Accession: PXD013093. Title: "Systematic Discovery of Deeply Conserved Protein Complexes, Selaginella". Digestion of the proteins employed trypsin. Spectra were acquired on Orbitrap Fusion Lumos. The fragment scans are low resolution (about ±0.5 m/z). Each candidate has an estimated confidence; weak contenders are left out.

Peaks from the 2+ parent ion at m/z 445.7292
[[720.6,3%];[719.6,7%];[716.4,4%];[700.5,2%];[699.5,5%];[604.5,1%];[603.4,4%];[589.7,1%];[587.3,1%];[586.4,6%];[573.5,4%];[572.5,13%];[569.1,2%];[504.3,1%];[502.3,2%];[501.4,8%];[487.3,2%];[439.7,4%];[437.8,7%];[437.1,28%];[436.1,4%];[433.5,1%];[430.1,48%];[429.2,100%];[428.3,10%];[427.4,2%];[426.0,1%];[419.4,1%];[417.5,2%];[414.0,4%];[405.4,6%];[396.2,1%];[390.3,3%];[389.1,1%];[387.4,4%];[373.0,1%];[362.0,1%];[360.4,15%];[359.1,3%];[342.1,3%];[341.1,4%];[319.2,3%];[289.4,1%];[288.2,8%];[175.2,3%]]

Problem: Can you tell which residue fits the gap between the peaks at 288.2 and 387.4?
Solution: For a gap of 99.2, the match is valine (V), with residue mass 99.1.

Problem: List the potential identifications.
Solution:
  GNM(+15.99)ANVIR | 99%

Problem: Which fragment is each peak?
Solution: 175.2 y1, 288.2 y2, 319.2 b3, 360.4 y6++, 387.4 y3, 390.3 b4, 437.1 parent-H2O++, 487.3 b5-NH3, 501.4 y4, 502.3 y4 isotope, 572.5 y5, 573.5 y5 isotope, 586.4 b6-NH3, 587.3 b6-NH3 isotope, 603.4 b6, 604.5 b6 isotope, 699.5 b7-NH3, 700.5 b7-NH3 isotope, 716.4 b7, 719.6 y6, 720.6 y6 isotope

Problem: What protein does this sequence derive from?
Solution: ADP/ATP translocase (SELMODRAFT_230650, D8R367), residues 61 to 68.

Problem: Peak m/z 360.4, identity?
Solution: What appears at m/z 360.4 is y6++, namely the last 6 residues (MANVIR), charge 2+.

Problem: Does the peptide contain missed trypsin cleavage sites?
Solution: Missed cleavages: none.